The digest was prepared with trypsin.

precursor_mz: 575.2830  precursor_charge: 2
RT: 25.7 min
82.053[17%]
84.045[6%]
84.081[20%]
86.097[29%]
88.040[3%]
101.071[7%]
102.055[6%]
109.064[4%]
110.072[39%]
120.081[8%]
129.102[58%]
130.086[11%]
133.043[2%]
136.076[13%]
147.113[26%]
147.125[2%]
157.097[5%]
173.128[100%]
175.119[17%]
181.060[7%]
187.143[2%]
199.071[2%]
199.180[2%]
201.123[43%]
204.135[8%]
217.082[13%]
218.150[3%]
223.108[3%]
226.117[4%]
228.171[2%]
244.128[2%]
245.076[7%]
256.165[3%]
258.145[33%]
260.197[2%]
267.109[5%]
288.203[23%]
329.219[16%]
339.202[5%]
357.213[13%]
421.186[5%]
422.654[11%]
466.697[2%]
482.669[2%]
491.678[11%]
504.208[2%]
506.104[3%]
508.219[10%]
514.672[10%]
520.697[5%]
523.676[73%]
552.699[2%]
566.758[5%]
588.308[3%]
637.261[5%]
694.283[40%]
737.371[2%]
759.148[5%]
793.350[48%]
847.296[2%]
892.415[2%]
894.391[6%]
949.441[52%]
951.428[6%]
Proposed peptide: TVGVVGESGC[Carbamidomethyl]GK
ID confidence: near certain
Mods: carbamidomethylation on C10
Formula: C46H80N14O18S
Precursor neutral mass: 1148.551 Da
Order not shown by the fragments: T1-V2, G9-C10
Annotation:
immonium E-18	84.045
immonium K-17	84.081
immonium E	102.055
y1-18	129.102
y1-17	130.086
immonium C(cam)	133.043
y1	147.113
internal-VG	157.097
a2	173.128
internal-ES-18	199.071
b2	201.123
y2	204.135
internal-ES	217.082
internal-VGV	256.165
b3	258.145
a4	329.219
b4-18	339.202
b4	357.213
y4	421.186
y5	508.219
y6	637.261
y7	694.283
y8	793.350
y9	892.415
y10	949.441